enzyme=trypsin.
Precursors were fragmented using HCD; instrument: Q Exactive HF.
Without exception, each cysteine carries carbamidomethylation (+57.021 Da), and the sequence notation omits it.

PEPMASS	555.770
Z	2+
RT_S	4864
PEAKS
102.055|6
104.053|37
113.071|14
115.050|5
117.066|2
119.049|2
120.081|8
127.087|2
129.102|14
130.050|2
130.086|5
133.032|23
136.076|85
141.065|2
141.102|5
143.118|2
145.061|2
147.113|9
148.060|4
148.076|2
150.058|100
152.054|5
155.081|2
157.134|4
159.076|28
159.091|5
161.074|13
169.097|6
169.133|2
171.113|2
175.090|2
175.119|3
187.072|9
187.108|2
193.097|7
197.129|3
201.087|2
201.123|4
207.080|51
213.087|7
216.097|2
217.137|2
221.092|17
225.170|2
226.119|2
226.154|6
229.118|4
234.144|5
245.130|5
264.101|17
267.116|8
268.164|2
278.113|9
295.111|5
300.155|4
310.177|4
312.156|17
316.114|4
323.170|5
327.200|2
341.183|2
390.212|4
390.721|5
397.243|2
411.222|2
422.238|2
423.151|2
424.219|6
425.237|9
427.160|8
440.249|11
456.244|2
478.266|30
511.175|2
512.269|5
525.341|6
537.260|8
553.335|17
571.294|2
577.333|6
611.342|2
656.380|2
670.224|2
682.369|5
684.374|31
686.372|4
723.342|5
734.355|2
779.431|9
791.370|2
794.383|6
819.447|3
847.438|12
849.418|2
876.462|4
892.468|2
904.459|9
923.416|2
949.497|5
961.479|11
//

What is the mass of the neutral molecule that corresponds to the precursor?
1109.525 Da, from (m/z − 1.00728) × 2.

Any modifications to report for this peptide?
The answer is no.

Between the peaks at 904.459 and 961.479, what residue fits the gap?
Between the peaks lies a gap of 57.020, matching glycine (G), for which the residue mass is 57.021.

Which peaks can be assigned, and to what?
y1 +M (150.058) | y2 +G (207.080) | y3 +G (264.101) | y4 +Y (427.160) | b2 +KP (226.154) | b3 +D (341.183) | b4 +V (440.249) | b5 +I (553.335) | b6 +M (684.374) | b7 +Y (847.438) | b7 2+ (424.219) | b8 +G (904.459) | b9 +G (961.479) | b3-H2O (323.170) | b4-H2O (422.238) | b5-H2O 2+ (268.164) | a5 (525.341) | a6 (656.380) | a7 (819.447) | a8 (876.462) | int(GG) (115.050) | int(YG-CO) (193.097) | int(PD) (213.087) | int(IM-CO) (217.137) | int(YG) (221.092) | int(IM) (245.130) | int(MY-CO) (267.116) | int(YGG) (278.113) | int(MY) (295.111) | int(PDV) (312.156) | int(PDVI) (425.237) | imm. M (104.053) | imm. Y (136.076)

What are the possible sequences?
KPDVIMYGGM
Estimated confidence: 0.99
Alternative assignments: none close

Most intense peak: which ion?
The peak at m/z 150.058 is y1: the last residue (M), charge 1+.

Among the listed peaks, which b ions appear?
b2, b3, b4, b5, b6, b7, b8 and b9.